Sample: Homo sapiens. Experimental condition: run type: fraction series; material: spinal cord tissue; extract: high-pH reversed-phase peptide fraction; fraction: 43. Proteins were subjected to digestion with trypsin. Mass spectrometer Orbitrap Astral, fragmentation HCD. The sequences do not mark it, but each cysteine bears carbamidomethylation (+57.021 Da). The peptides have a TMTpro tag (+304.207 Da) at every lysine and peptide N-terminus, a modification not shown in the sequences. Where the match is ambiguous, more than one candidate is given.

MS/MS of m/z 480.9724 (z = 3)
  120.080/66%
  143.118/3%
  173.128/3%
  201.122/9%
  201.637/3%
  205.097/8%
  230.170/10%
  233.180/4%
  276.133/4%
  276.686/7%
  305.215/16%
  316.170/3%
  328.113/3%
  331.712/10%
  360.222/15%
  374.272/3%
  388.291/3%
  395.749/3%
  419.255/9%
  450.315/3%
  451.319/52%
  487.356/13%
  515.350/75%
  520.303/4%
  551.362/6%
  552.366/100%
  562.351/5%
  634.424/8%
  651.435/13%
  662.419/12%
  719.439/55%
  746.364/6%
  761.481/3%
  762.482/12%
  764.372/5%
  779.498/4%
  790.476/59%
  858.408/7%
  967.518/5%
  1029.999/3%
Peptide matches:
1. PLFGAVTK (prob. 0.99)
Modifications: only the fixed ones
Chemical formula: C56[13C]14H115N11[15N]4O16
Error: -3.0 ppm
Explained intensity: 83%
Cleavages seen: 6 of 7
From protein: Fibrillin-1 (FBN1, P35555)
Residues: 673-680
Neutral mass: 1439.895 Da
Residues whose order the peaks leave open: P1-L2
Assigned peaks:
| m/z | ion |
|---|---|
| 120.080 | Imm-F |
| 173.128 | internal-VT-CO |
| 201.122 | internal-VT |
| 205.097 | internal-FG |
| 276.133 | internal-FGA |
| 276.686 | y(2)²⁺ |
| 305.215 | whole tag |
| 374.272 | a(1) |
| 451.319 | y(1) |
| 487.356 | a(2) |
| 515.350 | b(2) |
| 552.366 | y(2) |
| 634.424 | a(3) |
| 651.435 | y(3) |
| 662.419 | b(3) |
| 719.439 | b(4) |
| 761.481 | y(5)-H2O |
| 762.482 | a(5) |
| 779.498 | y(5) |
| 790.476 | b(5) |